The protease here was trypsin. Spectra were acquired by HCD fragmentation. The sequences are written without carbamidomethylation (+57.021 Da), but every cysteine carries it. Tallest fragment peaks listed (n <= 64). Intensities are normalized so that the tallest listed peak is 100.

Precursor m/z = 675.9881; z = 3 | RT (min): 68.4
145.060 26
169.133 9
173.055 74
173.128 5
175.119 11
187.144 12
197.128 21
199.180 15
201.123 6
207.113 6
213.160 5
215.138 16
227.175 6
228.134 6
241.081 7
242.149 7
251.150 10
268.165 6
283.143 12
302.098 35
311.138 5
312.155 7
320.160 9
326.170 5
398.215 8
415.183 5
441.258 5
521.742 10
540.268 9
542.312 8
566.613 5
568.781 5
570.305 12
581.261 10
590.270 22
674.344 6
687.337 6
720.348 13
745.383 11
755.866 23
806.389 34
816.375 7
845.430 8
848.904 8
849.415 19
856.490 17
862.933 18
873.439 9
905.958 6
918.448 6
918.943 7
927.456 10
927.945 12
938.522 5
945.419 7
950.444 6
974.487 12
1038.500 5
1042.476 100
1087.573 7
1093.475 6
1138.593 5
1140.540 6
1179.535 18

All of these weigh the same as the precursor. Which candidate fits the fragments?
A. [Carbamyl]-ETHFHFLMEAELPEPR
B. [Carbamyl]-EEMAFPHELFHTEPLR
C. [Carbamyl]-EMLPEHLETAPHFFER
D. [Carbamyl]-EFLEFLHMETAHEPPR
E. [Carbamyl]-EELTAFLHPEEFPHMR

Result: E, [Carbamyl]-EELTAFLHPEEFPHMR. Looking at matched b and y ions, we get 3 for A, 5 for B, 3 for C, 3 for D and 17 for E.

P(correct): 99%
Assigned peaks:
145.060	a1
173.055	b1
175.119	y1
187.144	internal LT-28
197.128	internal LT-18
215.138	internal LT
251.150	internal LH
302.098	b2
320.160	internal TAF
398.215	internal FLH
415.183	b3
521.742	y8^2+
540.268	y4
581.261	y9-18^2+
590.270	y9^2+
687.337	y5
720.348	y11^2+
755.866	y12^2+
806.389	y13^2+
816.375	y6
862.933	y14^2+
918.448	y15-18^2+
918.943	y15-17^2+
927.456	y15^2+
945.419	y7
1042.476	y8
1179.535	y9